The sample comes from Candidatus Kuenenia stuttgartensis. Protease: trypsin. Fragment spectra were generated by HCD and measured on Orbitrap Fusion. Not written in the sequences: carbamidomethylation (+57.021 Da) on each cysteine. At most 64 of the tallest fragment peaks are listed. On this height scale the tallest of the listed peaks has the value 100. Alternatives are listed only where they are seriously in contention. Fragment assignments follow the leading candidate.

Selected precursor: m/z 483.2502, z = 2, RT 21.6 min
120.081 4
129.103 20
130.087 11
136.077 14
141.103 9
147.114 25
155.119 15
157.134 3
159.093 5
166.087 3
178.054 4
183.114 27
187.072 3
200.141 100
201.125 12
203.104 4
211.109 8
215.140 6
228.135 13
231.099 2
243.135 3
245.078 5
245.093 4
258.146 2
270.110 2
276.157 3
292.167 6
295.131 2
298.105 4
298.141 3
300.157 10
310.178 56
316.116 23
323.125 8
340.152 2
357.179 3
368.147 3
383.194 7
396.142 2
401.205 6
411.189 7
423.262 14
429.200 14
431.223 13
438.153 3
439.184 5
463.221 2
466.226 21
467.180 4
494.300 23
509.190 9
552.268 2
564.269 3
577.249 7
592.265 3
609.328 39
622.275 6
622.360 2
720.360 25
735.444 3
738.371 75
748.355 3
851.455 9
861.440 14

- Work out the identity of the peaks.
  129.103 y(1)-H2O
130.087 y(1)-NH3
136.077 imm Y
147.114 y(1)
187.072 int DA
200.141 a(2)
211.109 b(2)-NH3
215.140 int LE-CO
228.135 b(2)
243.135 int LE
245.078 int ED
292.167 y(2)-H2O
298.105 int EDA-H2O
300.157 int DAL
310.178 y(2)
316.116 int EDA
340.152 b(3)-NH3
357.179 b(3)
423.262 y(3)
429.200 int LEDA
463.221 int DALY
494.300 y(4)
609.328 y(5)
720.360 y(6)-H2O
738.371 y(6)
851.455 y(7)

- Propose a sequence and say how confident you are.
  * NLEDALYK [almost certain]

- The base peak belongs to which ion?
  m/z: 200.141 | Ion: a(2) | Description: the first 2 residues (NL), charge 1+, minus CO

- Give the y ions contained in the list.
  y1, y2, y3, y4, y5, y6 and y7.